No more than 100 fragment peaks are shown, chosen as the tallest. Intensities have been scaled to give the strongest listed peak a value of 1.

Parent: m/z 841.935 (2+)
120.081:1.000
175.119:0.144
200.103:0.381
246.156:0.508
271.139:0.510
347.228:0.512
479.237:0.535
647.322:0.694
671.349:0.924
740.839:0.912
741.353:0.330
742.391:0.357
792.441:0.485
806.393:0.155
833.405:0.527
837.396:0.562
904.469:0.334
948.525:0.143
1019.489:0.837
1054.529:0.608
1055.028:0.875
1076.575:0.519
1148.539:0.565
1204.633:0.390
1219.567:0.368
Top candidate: AQAAHQQASMLAQSLK, probability 0.99
Elemental formula: C70H119N23O23S | Theoretical neutral mass: 1681.8570 Da | Matched intensity: 34% | Cleavages seen: 8 of 15 | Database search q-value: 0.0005 | Source protein: NADH dehydrogenase (ndh, Q88Q70) | Observed mass: 1681.855 Da | Order not shown by the fragments: A1-Q2, S9-Q13, S14-K16
Fragment matches: b2 at 200.10; b3 at 271.14; y3 at 347.23; b5 at 479.24; y12^2+ at 671.35; y14^2+ at 742.39; b8 at 806.39; y9 at 948.53; y10 at 1076.58; y11 at 1204.63

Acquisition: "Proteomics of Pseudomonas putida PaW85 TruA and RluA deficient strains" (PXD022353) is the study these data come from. Origin (species): Pseudomonas putida KT2440. Experimental condition: strain: PaW85 (KT2440 isogenic); material: whole cells; genotype: rluA deletion; medium: M9 glucose + casamino acids; time: mid-log phase. Proteins were digested with trypsin. Mass spectrometer used: LTQ Orbitrap XL.